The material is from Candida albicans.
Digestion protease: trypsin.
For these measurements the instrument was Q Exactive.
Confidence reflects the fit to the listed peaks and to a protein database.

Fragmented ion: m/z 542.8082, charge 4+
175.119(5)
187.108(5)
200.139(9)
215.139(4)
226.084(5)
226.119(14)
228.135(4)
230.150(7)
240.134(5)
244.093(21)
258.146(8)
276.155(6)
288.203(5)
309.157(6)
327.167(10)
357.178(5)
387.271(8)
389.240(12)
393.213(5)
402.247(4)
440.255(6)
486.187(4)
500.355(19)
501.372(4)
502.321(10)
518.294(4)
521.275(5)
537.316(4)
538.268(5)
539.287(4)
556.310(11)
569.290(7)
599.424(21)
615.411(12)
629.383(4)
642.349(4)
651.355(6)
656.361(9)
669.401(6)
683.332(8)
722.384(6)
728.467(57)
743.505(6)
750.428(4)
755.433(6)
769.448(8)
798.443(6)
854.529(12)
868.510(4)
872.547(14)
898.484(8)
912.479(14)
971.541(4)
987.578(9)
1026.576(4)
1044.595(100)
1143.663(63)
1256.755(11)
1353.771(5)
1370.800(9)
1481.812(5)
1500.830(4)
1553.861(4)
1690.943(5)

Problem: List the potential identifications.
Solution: TKPQTLENLVGDEKLILEK - 0.99

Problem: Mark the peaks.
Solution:
y2 +EK: 276.16
y3 +L: 389.24
y4 +I: 502.32
y5 +L: 615.41
y6 +K: 743.51
y7 +E: 872.55
y8 +D: 987.58
y9 +G: 1044.60
y10 +V: 1143.66
y11 +L: 1256.76
y12 +N: 1370.80
y13²⁺ +E: 750.43
b2 +TK: 230.15
b4²⁺ +PQ: 228.14
b5 +T: 556.31
b6 +L: 669.40
b7 +E: 798.44
b8 +N: 912.48
y2-H2O: 258.15
y7-H2O: 854.53
y9-H2O: 1026.58
y12-NH3: 1353.77
y13-H2O: 1481.81
b5-NH3: 539.29
int TL: 215.14
int EN-H2O: 226.08
int PQ: 226.12
int EN: 244.09
int PQT-H2O: 309.16
int PQT: 327.17
int LEN: 357.18
int PQTL: 440.26
int PQTLE: 569.29

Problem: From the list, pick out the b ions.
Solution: b2, b4, b5, b6, b7 and b8.

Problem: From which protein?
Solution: Uncharacterized protein (CAALFM_C500160WA, A0A1D8PMU3), residues 148 to 166.